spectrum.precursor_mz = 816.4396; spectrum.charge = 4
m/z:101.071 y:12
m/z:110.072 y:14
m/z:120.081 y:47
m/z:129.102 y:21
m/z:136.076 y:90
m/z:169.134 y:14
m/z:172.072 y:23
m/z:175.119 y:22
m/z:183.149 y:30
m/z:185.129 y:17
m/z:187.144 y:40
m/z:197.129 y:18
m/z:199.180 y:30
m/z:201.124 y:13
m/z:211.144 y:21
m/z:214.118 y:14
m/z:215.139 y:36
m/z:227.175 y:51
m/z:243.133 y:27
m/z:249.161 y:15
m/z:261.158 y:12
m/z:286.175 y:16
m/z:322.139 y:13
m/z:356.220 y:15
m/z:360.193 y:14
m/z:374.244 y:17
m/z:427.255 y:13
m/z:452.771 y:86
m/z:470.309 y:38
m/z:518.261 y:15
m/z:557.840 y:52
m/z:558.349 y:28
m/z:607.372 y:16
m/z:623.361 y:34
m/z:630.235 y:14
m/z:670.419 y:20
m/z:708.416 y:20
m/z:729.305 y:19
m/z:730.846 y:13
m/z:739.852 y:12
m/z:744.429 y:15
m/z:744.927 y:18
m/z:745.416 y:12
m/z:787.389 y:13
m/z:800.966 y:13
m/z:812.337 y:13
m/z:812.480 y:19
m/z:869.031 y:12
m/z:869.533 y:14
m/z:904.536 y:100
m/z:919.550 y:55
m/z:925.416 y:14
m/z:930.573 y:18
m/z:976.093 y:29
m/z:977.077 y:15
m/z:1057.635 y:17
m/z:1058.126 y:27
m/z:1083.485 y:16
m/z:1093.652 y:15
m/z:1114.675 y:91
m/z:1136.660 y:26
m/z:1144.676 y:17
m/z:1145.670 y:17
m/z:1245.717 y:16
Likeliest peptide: (cam)-GGVDDEVTLSAYITIALLEMPLPVTHPVVR (doubtful); alternatively GGVDDE(cam)VTLSAYITIALLEMPLPVTHPVVR (doubtful); alternatively GGVD(cam)DEVTLSAYITIALLEMPLPVTHPVVR (doubtful); alternatively GGVDD(cam)EVTLSAYITIALLEMPLPVTHPVVR (doubtful)
Same sequence; the site is what is uncertain.
Fragment matches (first sequence):
m/z:101.071 y:12 label:?
m/z:110.072 y:14 label:Imm-H
m/z:120.081 y:47 label:?
m/z:129.102 y:21 label:?
m/z:136.076 y:90 label:Imm-Y
m/z:169.134 y:14 label:int PV-CO
m/z:172.072 y:23 label:b2+
m/z:175.119 y:22 label:y1+
m/z:183.149 y:30 label:int PL-CO
m/z:185.129 y:17 label:int IA
m/z:187.144 y:40 label:int TL-CO
m/z:197.129 y:18 label:int PV
m/z:199.180 y:30 label:int LL-CO
m/z:201.124 y:13 label:int VT
m/z:211.144 y:21 label:int PL
m/z:214.118 y:14 label:?
m/z:215.139 y:36 label:int TL
m/z:227.175 y:51 label:int LL
m/z:243.133 y:27 label:int LE
m/z:249.161 y:15 label:?
m/z:261.158 y:12 label:?
m/z:286.175 y:16 label:int TIA
m/z:322.139 y:13 label:int SAY
m/z:356.220 y:15 label:int LLE
m/z:360.193 y:14 label:?
m/z:374.244 y:17 label:?
m/z:427.255 y:13 label:int ALLE
m/z:452.771 y:86 label:y8++
m/z:470.309 y:38 label:y4+
m/z:518.261 y:15 label:?
m/z:557.840 y:52 label:y10++
m/z:558.349 y:28 label:?
m/z:607.372 y:16 label:y5+
m/z:623.361 y:34 label:y11++
m/z:630.235 y:14 label:b6+
m/z:670.419 y:20 label:?
m/z:708.416 y:20 label:y6+
m/z:729.305 y:19 label:b7+
m/z:730.846 y:13 label:?
m/z:739.852 y:12 label:?
m/z:744.429 y:15 label:y13++
m/z:744.927 y:18 label:y13++ isotope
m/z:745.416 y:12 label:?
m/z:787.389 y:13 label:?
m/z:800.966 y:13 label:y14++
m/z:812.337 y:13 label:b8-H2O+
m/z:812.480 y:19 label:?
m/z:869.031 y:12 label:?
m/z:869.533 y:14 label:?
m/z:904.536 y:100 label:y8+
m/z:919.550 y:55 label:?
m/z:925.416 y:14 label:?
m/z:930.573 y:18 label:?
m/z:976.093 y:29 label:?
m/z:977.077 y:15 label:?
m/z:1057.635 y:17 label:?
m/z:1058.126 y:27 label:?
m/z:1083.485 y:16 label:?
m/z:1093.652 y:15 label:?
m/z:1114.675 y:91 label:y10+
m/z:1136.660 y:26 label:?
m/z:1144.676 y:17 label:?
m/z:1145.670 y:17 label:?
m/z:1245.717 y:16 label:y11+

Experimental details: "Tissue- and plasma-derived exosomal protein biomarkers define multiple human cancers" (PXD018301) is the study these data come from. The study covers Homo sapiens and Mus musculus. Experimental condition: strain: 4T1 (breast cancer cell line); material: exosomes from cell culture supernatant; extract: sequential ultracentrifugation, tryptic digest. Proteins were subjected to digestion with trypsin. Tandem mass spectra were obtained by HCD.